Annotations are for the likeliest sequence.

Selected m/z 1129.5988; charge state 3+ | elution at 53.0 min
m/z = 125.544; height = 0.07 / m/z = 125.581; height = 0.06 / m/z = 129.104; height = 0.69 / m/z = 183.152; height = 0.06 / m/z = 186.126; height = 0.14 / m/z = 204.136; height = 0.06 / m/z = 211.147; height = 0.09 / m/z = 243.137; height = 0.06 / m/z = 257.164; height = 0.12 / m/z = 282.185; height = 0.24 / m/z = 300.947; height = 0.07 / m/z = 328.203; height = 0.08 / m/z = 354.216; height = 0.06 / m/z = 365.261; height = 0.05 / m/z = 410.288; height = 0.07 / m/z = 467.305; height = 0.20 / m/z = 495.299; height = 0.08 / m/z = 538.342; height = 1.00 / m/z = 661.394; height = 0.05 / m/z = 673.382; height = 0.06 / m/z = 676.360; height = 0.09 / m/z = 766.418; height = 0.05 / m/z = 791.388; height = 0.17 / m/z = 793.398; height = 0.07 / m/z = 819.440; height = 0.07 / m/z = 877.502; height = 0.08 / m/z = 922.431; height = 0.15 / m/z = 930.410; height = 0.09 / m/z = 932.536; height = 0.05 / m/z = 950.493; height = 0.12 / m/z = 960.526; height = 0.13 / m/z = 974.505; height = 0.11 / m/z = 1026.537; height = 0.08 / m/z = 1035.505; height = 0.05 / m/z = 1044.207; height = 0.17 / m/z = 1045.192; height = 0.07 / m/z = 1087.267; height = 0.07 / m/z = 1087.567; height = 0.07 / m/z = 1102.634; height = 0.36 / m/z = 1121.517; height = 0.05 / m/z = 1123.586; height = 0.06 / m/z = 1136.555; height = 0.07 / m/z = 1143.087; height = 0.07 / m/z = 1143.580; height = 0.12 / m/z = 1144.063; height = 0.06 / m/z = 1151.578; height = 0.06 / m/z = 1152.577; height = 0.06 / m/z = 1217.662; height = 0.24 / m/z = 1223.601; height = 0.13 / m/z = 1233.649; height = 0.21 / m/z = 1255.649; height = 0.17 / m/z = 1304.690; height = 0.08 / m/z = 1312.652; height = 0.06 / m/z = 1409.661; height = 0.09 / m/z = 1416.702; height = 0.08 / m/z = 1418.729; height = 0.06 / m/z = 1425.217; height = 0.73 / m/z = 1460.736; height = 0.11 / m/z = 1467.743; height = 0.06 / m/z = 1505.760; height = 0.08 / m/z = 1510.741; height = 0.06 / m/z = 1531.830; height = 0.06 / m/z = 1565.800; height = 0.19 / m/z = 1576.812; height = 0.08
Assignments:
183.152 int PL-CO
186.126 int GK
211.147 int PL
257.164 b3+
282.185 int PLA
354.216 b4+
467.305 b5+
538.342 b6+
673.382 y13++
766.418 y15++
819.440 y8+
877.502 b10+
932.536 y9+
960.526 y19++
1044.207 y31+++
1102.634 y11+
1123.586 prec-H2O+++
1143.087 b23++
1143.580 b23++ 13C
1217.662 y12+
1255.649 y24++
1312.652 y25++
1416.702 y28-NH3++
1425.217 y28++
1460.736 y29++
1467.743 b15+
1531.830 y15+
1565.800 y31++
Assignment: AGKPLAPGANPSYQDGAFLGEKN[+0.9840]GLLASLNSTAR, probability 0.90
Molecular formula: C148H236N42O49
Calculated mass: 3385.7266 Da
Precursor error: +14.1 ppm
Intensity explained: 58%
Bonds covered: 13 of 33
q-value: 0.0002
Measured neutral mass: 3385.775 Da

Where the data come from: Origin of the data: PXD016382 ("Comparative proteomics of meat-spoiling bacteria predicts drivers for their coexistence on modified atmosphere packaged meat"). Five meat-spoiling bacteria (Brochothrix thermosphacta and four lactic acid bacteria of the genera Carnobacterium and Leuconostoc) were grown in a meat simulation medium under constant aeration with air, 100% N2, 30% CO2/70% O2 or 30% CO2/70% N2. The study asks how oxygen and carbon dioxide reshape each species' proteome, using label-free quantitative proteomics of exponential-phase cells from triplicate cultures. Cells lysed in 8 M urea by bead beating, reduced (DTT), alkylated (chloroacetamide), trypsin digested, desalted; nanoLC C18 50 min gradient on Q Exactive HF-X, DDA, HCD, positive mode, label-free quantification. Conditions of this sample: material: bacterial cells; medium: meat simulation medium; time: exponential growth phase. Digest: trypsin. Instrument used: Q Exactive HF-X. Fragmentation used: HCD.